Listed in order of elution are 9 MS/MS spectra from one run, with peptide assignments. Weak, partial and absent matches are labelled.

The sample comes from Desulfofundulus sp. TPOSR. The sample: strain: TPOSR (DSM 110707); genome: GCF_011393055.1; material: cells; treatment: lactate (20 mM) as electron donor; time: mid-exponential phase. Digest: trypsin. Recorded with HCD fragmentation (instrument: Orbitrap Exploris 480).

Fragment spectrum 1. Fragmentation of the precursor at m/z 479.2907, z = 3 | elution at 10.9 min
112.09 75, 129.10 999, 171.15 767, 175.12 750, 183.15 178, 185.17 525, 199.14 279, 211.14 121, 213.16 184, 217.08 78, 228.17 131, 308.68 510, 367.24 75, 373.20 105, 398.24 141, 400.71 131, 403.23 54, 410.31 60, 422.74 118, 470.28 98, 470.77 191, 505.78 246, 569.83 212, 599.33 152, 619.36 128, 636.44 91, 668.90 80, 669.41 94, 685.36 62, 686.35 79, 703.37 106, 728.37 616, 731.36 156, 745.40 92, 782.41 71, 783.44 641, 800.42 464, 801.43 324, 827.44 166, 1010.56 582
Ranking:
#1 VVVKPLPSEEKT[Dehydrated]K, very low, 30%
#2 VVVKPLPS[Dehydrated]EEKTK, very low, 20%
#3 VVVKPLPSEE[Dehydrated]KTK, very low, 20%
#4 VVVKPLPSE[Dehydrated]EKTK, very low, 20%
Interpreted peaks (first sequence):
703.37,y6
800.42,y7
400.71,y7^2
1010.56,y9
505.78,y9^2
569.83,y10^2
619.36,y11^2
668.90,y12^2
199.14,b2
129.10,y1-18
782.41,y7-18
171.15,a2

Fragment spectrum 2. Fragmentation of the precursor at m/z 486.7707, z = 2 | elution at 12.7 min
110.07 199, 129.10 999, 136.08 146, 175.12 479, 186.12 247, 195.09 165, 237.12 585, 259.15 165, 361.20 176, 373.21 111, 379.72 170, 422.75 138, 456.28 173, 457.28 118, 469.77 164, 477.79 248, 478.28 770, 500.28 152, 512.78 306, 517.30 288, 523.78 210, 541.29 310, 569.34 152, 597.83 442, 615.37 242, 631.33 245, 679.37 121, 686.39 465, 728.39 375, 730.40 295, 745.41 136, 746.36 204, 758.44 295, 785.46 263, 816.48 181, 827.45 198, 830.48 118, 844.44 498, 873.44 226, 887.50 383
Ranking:
#1 KNVMEVPR, high, 90%
Chemical formula: C41H73N13O12S; Bonds covered: 5 of 7
Interpreted peaks:
175.12,y1
500.28,y4
631.33,y5
730.40,y6
844.44,y7

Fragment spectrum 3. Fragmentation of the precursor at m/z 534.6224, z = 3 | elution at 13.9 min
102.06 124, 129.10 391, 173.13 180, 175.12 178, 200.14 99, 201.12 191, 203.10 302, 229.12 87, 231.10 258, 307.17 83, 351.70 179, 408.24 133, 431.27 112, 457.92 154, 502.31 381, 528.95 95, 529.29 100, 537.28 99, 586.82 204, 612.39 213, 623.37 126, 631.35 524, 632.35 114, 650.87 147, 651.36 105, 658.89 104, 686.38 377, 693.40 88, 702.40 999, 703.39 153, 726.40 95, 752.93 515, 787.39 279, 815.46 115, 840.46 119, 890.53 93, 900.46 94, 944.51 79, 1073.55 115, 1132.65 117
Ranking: unassigned

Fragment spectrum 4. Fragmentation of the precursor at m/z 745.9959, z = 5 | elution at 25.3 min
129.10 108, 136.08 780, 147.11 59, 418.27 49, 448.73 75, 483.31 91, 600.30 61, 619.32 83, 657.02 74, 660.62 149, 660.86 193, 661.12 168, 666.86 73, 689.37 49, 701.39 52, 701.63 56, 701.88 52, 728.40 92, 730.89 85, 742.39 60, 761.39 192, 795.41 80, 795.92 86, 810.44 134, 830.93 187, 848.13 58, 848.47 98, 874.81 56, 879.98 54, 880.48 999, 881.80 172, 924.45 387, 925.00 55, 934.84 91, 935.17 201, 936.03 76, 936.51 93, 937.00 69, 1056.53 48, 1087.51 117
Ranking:
#1 GP[Oxidation]IKSDFYYPIHRPAPPLAEQSTRAEQLETGLK, very low, 35%
Interpreted peaks:
147.11,y1
418.27,y4
666.86,y12^2
730.89,y13^2
795.41,y14^2
830.93,y15^2
810.44,y22^3
848.13,y23^3
880.48,y24^3
934.84,y25^3
761.39,b7
924.45,b8
1087.51,b9
795.92,b13^2
619.32,b16^3
689.37,b18^3
129.10,y1-18
742.39,precursor-18^5
136.08,imm. Y
848.47,y23^3 iso1
935.17,y25^3 iso1

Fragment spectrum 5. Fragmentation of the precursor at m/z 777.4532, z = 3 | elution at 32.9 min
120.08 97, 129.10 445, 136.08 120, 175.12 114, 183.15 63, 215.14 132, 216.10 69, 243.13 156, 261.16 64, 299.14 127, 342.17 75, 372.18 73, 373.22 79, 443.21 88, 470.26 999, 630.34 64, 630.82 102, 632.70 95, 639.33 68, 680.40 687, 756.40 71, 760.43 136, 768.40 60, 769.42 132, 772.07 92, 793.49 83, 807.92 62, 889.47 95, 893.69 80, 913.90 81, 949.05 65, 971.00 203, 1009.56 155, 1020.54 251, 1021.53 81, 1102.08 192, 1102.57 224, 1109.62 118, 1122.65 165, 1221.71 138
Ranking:
#1 LQ[Deamidated]EAPIKEVLVTNTIPIPPEK, high, 90%
Chemical formula: C107H180N24O33; Bonds covered: 9 of 20
Interpreted peaks:
470.26,y4
680.40,y6
793.49,y7
1109.62,y10
243.13,b2
372.18,b3
443.21,b4
1009.56,b9
1122.65,b10
1221.71,b11
769.42,b14^2
129.10,y1-18
760.43,b14-18^2
215.14,a2
216.10,internal-TN

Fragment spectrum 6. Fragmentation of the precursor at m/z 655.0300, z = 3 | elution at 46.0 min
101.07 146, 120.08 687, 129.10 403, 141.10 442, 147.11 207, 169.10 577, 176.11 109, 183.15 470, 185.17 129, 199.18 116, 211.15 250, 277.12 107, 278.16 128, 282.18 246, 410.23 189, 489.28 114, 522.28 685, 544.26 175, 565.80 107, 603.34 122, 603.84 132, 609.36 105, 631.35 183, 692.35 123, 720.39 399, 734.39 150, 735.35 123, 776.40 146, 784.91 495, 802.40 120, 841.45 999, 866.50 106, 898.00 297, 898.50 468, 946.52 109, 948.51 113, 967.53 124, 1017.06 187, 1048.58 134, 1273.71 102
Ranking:
#1 APILEGAQIAQVIVPFM[Oxidation]K with a sodium ion in place of a proton (+21.982 Da) (unlocalised), very low, 25%
#2 APILEGAQIAQVIVP[Oxidation]FMK plus a sodium ion in place of a proton (+21.982 Da), site not determined, very low, 10%
Interpreted peaks (first sequence):
147.11,y1
489.28,y8^2
1048.58,y9
784.91,y14^2
841.45,y15^2
898.00,y16^2
946.52,y17^2
631.35,y17^3
169.10,b2
282.18,b3
802.40,b8
129.10,y1-18
277.12,y2-17
776.40,y14-17^2
141.10,a2
183.15,internal-PI-28
211.15,internal-PI
101.07,imm. Q
120.08,imm. F
898.50,y16^2 iso1

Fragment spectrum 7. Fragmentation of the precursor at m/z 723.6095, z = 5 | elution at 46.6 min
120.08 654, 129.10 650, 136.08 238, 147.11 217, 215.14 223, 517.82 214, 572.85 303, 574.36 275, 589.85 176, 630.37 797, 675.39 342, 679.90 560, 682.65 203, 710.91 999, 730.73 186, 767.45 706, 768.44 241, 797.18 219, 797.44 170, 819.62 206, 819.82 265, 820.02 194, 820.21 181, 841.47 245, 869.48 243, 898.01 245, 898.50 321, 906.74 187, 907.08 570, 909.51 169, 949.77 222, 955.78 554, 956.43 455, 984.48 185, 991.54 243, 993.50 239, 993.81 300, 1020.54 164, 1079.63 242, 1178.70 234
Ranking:
#1 LVAVRQDSPLVVGLGQGENFLASDIPALLAHTRR with an M+1 precursor, moderate, 80%
#2 LVAVRQDSPLVVGLGQGEN[Deamidated]FLASDIPALLAHTRR, very low, 10%
Interpreted peaks (first sequence):
517.82,y9^2
574.36,y10^2
675.39,y12^2
710.91,y13^2
767.45,y14^2
898.01,y16^2
869.48,b8
1079.63,b10
1178.70,b11
589.85,b11^2
630.37,b12-18^2
120.08,imm. F

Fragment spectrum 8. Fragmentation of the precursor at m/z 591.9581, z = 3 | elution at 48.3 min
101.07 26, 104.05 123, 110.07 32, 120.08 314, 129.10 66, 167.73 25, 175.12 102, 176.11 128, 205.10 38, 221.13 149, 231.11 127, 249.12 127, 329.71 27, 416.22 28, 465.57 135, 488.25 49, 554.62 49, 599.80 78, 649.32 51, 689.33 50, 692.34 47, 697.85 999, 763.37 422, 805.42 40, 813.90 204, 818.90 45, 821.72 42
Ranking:
#1 FTMPVLEELGFSPER with a sodium ion in place of a proton (+21.982 Da) (unlocalised), high, 90%
Interpreted peaks:
175.12,y1
488.25,y4
692.34,y6
805.42,y7
599.80,y10^2
649.32,y11^2
697.85,y12^2
465.57,y12^3
763.37,y13^2
813.90,y14^2
249.12,b2
689.33,y12-17^2
231.11,b2-18
221.13,a2
205.10,internal-GF
104.05,imm. M
120.08,imm. F

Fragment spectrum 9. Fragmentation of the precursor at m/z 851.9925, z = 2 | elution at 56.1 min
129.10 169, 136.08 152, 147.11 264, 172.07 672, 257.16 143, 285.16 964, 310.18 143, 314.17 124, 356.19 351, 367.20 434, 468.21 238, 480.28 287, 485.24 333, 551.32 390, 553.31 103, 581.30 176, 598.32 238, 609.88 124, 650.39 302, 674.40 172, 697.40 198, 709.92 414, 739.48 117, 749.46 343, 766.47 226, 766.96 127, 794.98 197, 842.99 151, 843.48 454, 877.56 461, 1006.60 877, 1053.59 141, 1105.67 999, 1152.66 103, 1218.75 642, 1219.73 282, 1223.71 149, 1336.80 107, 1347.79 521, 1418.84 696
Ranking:
#1 NGLAELVEKVVALGYK, very high, 99%
Chemical formula: C78H131N19O23; Bonds covered: 15 of 15
Interpreted peaks:
147.11,y1
310.18,y2
367.20,y3
480.28,y4
551.32,y5
650.39,y6
749.46,y7
877.56,y8
1006.60,y9
1105.67,y10
1218.75,y11
609.88,y11^2
1347.79,y12
674.40,y12^2
1418.84,y13
709.92,y13^2
766.47,y14^2
794.98,y15^2
172.07,b2
285.16,b3
356.19,b4
485.24,b5
598.32,b6
697.40,b7
1053.59,b10
1152.66,b11
1223.71,b12
1336.80,b13
129.10,y1-18
468.21,b5-17
581.30,b6-17
257.16,a3
842.99,precursor-18^2
843.48,precursor-17^2
314.17,internal-LAE
136.08,imm. Y